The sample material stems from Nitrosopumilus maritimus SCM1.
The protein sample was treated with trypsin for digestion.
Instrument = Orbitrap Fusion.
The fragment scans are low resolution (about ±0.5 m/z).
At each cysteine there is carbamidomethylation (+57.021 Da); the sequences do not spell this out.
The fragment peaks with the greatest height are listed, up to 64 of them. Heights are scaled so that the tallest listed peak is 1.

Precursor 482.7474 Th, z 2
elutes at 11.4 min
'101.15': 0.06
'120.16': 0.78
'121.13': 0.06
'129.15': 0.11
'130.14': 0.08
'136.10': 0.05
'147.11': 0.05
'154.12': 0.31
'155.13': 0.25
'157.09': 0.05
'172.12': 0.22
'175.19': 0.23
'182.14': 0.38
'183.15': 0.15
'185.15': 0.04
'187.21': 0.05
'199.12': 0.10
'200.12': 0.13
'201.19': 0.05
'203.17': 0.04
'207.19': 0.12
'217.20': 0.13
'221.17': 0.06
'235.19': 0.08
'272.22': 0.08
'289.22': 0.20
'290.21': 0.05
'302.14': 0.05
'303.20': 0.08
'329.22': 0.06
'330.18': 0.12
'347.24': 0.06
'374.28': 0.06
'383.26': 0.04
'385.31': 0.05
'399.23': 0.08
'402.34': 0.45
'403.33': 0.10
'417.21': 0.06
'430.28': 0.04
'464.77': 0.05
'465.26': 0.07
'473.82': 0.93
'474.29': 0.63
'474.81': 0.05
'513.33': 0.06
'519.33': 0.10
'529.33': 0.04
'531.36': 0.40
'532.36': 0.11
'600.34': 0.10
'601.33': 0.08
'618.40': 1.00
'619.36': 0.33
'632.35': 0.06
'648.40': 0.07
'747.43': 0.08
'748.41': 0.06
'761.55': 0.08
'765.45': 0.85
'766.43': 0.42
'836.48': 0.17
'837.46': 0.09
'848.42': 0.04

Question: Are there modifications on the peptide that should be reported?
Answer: The answer is no.

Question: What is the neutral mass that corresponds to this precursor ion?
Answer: A neutral mass of 963.480 Da follows from (m/z − 1.00728) × 2.

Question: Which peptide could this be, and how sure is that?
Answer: QAFSELNR, confident

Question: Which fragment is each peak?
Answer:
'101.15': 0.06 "a1"
'120.16': 0.78 "F immonium"
'121.13': 0.06 "none"
'129.15': 0.11 "none"
'130.14': 0.08 "none"
'136.10': 0.05 "none"
'147.11': 0.05 "none"
'154.12': 0.31 "none"
'155.13': 0.25 "none"
'157.09': 0.05 "y1-18"
'172.12': 0.22 "a2"
'175.19': 0.23 "y1"
'182.14': 0.38 "b2-18"
'183.15': 0.15 "none"
'185.15': 0.04 "none"
'187.21': 0.05 "none"
'199.12': 0.10 "none"
'200.12': 0.13 "b2"
'201.19': 0.05 "none"
'203.17': 0.04 "none"
'207.19': 0.12 "none"
'217.20': 0.13 "none"
'221.17': 0.06 "none"
'235.19': 0.08 "none"
'272.22': 0.08 "y2-17"
'289.22': 0.20 "y2"
'290.21': 0.05 "none"
'302.14': 0.05 "none"
'303.20': 0.08 "none"
'329.22': 0.06 "b3-18"
'330.18': 0.12 "b3-17"
'347.24': 0.06 "b3"
'374.28': 0.06 "none"
'383.26': 0.04 "y6^2+"
'385.31': 0.05 "y3-17"
'399.23': 0.08 "none"
'402.34': 0.45 "y3"
'403.33': 0.10 "y3 13C"
'417.21': 0.06 "b4-17"
'430.28': 0.04 "none"
'464.77': 0.05 "none"
'465.26': 0.07 "none"
'473.82': 0.93 "precursor-18^2+"
'474.29': 0.63 "none"
'474.81': 0.05 "none"
'513.33': 0.06 "y4-18"
'519.33': 0.10 "none"
'529.33': 0.04 "none"
'531.36': 0.40 "y4"
'532.36': 0.11 "y4 13C"
'600.34': 0.10 "y5-18"
'601.33': 0.08 "none"
'618.40': 1.00 "y5"
'619.36': 0.33 "y5 13C"
'632.35': 0.06 "none"
'648.40': 0.07 "a6"
'747.43': 0.08 "y6-18"
'748.41': 0.06 "none"
'761.55': 0.08 "none"
'765.45': 0.85 "y6"
'766.43': 0.42 "y6 13C"
'836.48': 0.17 "y7"
'837.46': 0.09 "y7 13C"
'848.42': 0.04 "none"

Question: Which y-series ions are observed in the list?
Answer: y1, y2, y3, y4, y5, y6 and y7.

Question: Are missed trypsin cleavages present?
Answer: There are none.

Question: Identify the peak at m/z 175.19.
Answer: Identity of m/z 175.19: y1 - the last residue (R), charge 1+.

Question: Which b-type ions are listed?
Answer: b2 and b3.